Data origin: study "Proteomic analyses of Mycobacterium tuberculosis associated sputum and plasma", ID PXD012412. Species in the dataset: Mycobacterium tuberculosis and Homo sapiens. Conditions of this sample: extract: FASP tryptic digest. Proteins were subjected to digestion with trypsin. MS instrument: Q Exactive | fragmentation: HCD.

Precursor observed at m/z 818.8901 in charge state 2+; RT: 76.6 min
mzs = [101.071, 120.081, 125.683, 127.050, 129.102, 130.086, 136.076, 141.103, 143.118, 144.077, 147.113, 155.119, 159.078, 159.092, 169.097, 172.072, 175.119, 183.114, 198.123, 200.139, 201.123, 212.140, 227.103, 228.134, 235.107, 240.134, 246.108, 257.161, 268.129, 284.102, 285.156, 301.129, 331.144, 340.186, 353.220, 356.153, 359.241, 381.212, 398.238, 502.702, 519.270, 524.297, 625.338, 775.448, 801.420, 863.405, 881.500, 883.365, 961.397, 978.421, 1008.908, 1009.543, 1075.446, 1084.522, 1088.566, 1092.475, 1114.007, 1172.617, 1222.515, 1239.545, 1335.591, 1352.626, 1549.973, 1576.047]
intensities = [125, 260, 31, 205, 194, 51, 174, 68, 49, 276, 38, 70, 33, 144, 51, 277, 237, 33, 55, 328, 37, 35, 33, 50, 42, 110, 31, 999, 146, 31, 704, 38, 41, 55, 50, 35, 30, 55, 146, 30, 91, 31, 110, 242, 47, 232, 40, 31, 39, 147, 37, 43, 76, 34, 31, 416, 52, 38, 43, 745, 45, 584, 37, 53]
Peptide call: [+57.0215]-NLLFNDNTEC[+57.0215]LAR (75%)
Matched peaks: {"175.119": "y1", "359.241": "y3", "519.270": "y4", "863.405": "y7", "1092.475": "y9", "1239.545": "y10", "1352.626": "y11", "172.072": "b1", "285.156": "b2", "398.238": "b3", "961.397": "y8-NH3", "1075.446": "y9-NH3", "1222.515": "y10-NH3", "1335.591": "y11-NH3", "268.129": "b2-NH3", "381.212": "b3-NH3", "144.077": "a1", "257.161": "a2", "120.081": "immonium F"}